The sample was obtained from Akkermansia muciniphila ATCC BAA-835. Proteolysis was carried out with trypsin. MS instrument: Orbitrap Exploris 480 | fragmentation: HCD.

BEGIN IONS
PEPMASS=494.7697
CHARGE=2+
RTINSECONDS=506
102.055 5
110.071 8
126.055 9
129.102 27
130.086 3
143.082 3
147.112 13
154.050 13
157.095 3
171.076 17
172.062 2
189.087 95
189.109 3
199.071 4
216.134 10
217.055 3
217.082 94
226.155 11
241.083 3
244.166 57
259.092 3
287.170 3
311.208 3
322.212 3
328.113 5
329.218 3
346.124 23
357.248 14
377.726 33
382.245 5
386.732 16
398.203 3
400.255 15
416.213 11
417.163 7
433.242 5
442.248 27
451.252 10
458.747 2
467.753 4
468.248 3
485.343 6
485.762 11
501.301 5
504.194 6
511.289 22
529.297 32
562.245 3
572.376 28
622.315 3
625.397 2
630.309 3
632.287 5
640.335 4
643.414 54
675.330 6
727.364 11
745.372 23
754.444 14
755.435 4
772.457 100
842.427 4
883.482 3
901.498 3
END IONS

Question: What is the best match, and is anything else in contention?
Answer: SEEASKLPK 99%

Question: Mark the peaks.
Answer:
147.11	y1
244.17	y2
357.25	y3
485.34	y4
572.38	y5
643.41	y6
322.21	y6++
772.46	y7
386.73	y7++
901.50	y8
451.25	y8++
217.08	b2
346.12	b3
417.16	b4
504.19	b5
632.29	b6
745.37	b7
842.43	b8
129.10	y1-H2O
130.09	y1-NH3
226.16	y2-H2O
625.40	y6-H2O
754.44	y7-H2O
755.44	y7-NH3
377.73	y7-H2O++
883.48	y8-H2O
442.25	y8-H2O++
199.07	b2-H2O
328.11	b3-H2O
727.36	b7-H2O
189.09	a2
485.76	p-H2O++
216.13	int(SK)
241.08	int(EE-H2O)
259.09	int(EE)
287.17	int(ASK)
311.21	int(SKL-H2O)
329.22	int(SKL)
400.26	int(ASKL)
416.21	int(EASK)
102.06	E immonium

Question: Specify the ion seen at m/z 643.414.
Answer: m/z: 643.414 | Ion: y6 | Description: the last 6 residues (ASKLPK), charge 1+

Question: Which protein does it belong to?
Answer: NADH-quinone oxidoreductase subunit 3 (nqo3, A0A6N2U4D3), residues 2 to 10; the same sequence is also encoded elsewhere (other genes: 1).

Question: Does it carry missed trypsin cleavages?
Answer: Missed sites: 1, after K6.